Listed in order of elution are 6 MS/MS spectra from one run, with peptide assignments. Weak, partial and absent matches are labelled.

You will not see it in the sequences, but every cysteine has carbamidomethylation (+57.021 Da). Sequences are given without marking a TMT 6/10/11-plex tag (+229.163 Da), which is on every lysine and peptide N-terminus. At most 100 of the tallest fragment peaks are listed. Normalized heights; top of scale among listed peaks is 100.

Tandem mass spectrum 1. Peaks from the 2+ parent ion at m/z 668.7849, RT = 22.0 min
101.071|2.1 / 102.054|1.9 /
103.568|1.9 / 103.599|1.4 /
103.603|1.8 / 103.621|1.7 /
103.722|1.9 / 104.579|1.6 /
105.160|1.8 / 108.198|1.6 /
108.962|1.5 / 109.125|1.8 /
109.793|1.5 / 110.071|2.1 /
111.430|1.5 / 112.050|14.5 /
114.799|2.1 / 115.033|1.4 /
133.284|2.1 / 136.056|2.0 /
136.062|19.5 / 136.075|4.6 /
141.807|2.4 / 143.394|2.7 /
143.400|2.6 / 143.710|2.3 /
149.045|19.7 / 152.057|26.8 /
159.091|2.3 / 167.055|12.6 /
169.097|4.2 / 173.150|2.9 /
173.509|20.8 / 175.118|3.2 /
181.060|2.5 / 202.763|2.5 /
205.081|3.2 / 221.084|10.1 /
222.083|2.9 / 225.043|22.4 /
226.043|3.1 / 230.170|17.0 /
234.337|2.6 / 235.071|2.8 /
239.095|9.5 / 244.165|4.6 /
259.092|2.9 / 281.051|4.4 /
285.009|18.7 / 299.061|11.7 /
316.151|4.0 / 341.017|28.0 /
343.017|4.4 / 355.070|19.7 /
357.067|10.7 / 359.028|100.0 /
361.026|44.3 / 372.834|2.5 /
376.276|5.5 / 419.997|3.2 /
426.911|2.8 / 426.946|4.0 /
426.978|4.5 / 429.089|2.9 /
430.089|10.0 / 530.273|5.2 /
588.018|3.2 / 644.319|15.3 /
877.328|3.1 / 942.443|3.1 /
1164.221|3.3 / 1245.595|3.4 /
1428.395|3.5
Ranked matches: none found
Precursor neutral mass: 1335.555 Da

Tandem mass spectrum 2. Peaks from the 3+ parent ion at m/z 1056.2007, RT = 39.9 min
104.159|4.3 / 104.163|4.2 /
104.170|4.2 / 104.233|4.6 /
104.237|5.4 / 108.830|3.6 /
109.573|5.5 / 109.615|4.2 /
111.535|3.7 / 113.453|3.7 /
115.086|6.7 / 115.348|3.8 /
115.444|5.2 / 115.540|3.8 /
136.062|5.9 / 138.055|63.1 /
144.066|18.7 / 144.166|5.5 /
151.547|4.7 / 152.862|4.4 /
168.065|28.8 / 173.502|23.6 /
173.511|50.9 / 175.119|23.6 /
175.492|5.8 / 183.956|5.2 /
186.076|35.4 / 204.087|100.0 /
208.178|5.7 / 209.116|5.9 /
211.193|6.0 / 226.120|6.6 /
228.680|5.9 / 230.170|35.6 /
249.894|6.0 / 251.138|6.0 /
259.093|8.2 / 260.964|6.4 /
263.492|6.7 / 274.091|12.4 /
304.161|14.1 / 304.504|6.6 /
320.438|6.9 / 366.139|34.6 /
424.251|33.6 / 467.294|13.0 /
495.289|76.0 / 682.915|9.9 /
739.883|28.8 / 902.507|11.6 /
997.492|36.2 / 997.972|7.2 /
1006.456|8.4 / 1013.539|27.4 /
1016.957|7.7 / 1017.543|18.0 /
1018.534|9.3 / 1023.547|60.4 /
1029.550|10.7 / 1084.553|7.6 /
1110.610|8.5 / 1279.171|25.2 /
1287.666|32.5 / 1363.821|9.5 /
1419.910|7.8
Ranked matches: {"GHAPPAAAPGPAPLSS[Phospho]PVREPPQLEEER": "more likely than not, 70%", "GHAPPAAAPGPAPLS[Phospho]SPVREPPQLEEER": "less likely, 20%"}
Precursor neutral mass: 3165.580 Da
Peak labels (top candidate): {"175.12": "y1", "304.16": "y2", "997.49": "y8", "739.88": "y12++", "424.25": "b2", "495.29": "b3", "902.51": "b8", "1287.67": "y25-H3PO4++", "467.29": "a3", "1023.55": "p-H3PO4+++", "226.12": "internal APG", "230.17": "whole tag"}

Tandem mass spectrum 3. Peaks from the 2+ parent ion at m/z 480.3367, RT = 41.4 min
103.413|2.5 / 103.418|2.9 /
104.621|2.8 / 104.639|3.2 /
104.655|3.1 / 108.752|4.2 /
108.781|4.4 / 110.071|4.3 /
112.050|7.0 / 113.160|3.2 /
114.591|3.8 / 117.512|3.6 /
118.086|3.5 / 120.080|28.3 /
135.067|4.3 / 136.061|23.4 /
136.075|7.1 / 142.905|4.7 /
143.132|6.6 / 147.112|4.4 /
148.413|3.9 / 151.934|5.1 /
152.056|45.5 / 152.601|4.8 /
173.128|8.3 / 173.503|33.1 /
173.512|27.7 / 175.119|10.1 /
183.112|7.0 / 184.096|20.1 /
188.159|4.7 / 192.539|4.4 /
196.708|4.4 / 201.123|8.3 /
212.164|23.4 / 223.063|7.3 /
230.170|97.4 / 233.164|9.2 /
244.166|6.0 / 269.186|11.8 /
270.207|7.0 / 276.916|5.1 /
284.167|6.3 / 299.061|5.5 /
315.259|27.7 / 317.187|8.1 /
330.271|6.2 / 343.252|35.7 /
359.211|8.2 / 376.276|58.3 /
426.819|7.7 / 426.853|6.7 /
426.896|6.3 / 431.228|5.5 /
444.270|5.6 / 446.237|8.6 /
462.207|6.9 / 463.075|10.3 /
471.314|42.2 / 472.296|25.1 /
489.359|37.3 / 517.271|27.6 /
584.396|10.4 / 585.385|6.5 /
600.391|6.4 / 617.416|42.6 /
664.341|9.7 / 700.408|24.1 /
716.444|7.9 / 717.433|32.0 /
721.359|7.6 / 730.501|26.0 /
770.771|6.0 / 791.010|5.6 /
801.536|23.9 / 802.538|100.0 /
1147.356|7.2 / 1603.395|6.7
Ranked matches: unidentified
Precursor neutral mass: 958.659 Da

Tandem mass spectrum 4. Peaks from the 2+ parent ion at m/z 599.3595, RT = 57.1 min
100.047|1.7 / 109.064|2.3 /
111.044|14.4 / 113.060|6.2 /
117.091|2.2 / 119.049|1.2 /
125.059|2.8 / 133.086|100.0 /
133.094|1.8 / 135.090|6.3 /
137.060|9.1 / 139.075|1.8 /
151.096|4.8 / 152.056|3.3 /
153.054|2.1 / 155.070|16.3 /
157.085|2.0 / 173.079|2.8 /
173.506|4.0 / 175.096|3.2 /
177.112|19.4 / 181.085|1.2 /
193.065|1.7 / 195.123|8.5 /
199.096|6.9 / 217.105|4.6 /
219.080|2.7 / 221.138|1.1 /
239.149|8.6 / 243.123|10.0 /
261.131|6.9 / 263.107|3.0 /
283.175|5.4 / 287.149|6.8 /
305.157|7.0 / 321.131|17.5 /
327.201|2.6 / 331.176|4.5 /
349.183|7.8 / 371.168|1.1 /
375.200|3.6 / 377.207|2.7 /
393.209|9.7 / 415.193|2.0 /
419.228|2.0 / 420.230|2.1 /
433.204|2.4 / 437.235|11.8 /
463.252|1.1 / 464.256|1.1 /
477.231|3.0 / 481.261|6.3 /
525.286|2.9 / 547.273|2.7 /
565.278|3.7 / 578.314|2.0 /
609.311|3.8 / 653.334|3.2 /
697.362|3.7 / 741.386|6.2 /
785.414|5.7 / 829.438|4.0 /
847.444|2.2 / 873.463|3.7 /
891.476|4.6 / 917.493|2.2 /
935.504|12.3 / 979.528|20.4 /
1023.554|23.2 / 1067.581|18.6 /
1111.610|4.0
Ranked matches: none found
Precursor neutral mass: 1196.704 Da

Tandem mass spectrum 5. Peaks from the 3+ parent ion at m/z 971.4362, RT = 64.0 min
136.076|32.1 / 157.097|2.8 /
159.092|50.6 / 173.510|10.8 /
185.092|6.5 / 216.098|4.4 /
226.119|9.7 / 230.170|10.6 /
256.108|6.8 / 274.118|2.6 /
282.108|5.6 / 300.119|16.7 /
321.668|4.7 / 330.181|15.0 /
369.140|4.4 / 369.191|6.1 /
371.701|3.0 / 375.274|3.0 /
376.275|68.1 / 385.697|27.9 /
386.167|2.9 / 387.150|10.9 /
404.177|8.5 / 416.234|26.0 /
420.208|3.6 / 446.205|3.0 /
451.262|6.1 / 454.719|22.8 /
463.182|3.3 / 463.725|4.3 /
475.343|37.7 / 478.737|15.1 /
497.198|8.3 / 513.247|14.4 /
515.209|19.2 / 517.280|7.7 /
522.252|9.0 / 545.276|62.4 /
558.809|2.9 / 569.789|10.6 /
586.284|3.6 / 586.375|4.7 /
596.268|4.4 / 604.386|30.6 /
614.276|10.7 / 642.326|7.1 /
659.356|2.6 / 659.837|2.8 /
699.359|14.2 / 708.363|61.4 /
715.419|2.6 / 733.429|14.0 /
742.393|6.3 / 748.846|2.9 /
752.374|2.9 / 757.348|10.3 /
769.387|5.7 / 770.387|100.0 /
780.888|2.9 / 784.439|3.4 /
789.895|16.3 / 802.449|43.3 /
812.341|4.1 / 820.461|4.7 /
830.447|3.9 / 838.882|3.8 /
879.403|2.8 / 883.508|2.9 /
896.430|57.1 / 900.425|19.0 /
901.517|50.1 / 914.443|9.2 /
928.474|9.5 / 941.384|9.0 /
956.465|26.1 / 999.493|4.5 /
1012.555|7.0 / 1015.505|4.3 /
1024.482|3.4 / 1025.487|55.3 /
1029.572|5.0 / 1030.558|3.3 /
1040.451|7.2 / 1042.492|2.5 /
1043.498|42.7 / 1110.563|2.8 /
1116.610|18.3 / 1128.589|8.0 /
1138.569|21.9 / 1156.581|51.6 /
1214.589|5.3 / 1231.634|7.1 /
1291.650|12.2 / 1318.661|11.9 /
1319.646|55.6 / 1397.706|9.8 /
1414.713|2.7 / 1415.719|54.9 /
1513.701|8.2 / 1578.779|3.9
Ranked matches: {"ADEPQWS[Phospho]LYPSDSQVS[Phospho]EEVK": "highly likely, 90%", "ADEPQWSLY[Phospho]PSDSQVS[Phospho]EEVK": "less likely, 5%"}
Precursor mass error: -3.6 ppm; Matched intensity: 65%; Cleavages seen: 14 of 19; Precursor neutral mass: 2911.287 Da
Peak labels (top candidate): {"376.28": "y1", "475.34": "y2", "604.39": "y3", "733.43": "y4", "900.43": "y5", "999.49": "y6", "1214.59": "y8", "1513.70": "y11", "757.35": "y11++", "838.88": "y12++", "416.23": "b2", "545.28": "b3", "642.33": "b4", "770.39": "b5", "956.47": "b6", "586.38": "y3-H2O", "715.42": "y4-H2O", "802.45": "y5-H3PO4", "901.52": "y6-H3PO4", "451.26": "y6-H3PO4++", "1029.57": "y7-H3PO4", "1116.61": "y8-H3PO4", "558.81": "y8-H3PO4++", "1231.63": "y9-H3PO4", "1318.66": "y10-H3PO4", "659.84": "y10-H3PO4++", "1415.72": "y11-H3PO4", "708.36": "y11-H3PO4++", "1578.78": "y12-H3PO4", "789.90": "y12-H3PO4++", "752.37": "b5-H2O", "1025.49": "b7-H3PO4", "1138.57": "b8-H3PO4", "517.28": "a3", "742.39": "a5", "928.47": "a6", "157.10": "internal PS-CO", "185.09": "internal PS", "216.10": "internal SQ", "226.12": "internal PQ", "282.11": "internal PSD-H2O", "300.12": "internal PSD", "387.15": "internal PSDS", "463.18": "internal YPSD", "515.21": "internal PSDSQ", "614.28": "internal PSDSQV", "136.08": "imm(Y)", "159.09": "imm(W)", "230.17": "whole tag"}

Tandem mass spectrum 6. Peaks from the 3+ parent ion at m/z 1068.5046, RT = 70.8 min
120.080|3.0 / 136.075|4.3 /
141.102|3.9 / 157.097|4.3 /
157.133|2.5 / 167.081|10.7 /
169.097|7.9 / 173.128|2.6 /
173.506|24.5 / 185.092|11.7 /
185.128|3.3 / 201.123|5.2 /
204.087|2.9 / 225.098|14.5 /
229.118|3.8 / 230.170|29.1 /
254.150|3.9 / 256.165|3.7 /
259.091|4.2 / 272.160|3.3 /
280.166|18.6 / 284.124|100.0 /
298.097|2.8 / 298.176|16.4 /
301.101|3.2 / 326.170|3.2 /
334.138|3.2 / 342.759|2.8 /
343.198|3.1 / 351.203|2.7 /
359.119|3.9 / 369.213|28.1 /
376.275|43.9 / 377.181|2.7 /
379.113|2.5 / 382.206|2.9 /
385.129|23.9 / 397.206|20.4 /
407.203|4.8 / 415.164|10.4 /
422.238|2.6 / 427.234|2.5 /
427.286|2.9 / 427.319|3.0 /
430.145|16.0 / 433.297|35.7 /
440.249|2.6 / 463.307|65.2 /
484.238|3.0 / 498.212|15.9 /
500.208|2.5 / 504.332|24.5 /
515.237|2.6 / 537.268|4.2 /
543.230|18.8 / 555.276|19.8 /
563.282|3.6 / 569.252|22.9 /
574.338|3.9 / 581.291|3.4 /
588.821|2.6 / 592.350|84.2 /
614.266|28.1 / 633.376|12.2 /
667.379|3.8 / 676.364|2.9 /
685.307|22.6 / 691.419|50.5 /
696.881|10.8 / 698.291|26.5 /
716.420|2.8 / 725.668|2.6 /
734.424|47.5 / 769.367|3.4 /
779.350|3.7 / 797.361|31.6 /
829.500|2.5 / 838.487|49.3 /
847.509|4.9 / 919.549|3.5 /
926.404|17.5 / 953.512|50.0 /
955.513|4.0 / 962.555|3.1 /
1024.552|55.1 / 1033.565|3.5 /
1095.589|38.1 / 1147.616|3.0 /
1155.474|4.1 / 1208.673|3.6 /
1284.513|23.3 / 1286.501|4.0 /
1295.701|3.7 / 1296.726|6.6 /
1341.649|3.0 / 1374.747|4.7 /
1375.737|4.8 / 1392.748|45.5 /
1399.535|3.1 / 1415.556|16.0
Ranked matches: not identified
Precursor neutral mass: 3202.492 Da

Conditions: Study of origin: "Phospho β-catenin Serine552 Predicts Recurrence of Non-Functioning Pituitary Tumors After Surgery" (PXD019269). The sample analysed here came from Homo sapiens. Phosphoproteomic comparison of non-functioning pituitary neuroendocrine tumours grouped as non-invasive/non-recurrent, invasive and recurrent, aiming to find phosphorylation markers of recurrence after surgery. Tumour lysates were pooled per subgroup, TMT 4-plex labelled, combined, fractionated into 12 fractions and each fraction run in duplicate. Sample details: material: pituitary tumour tissue; clinical group: non-functioning pituitary tumour; extract: TiO2 phosphopeptide enrichment; tmt channels: non-invasive/non-recurrent (126), invasive (127, 129), recurrent (130); fraction: bRPLC fraction 7. The digest was prepared with trypsin. Mass spectrometer: LTQ Orbitrap. Fragmentation method: HCD.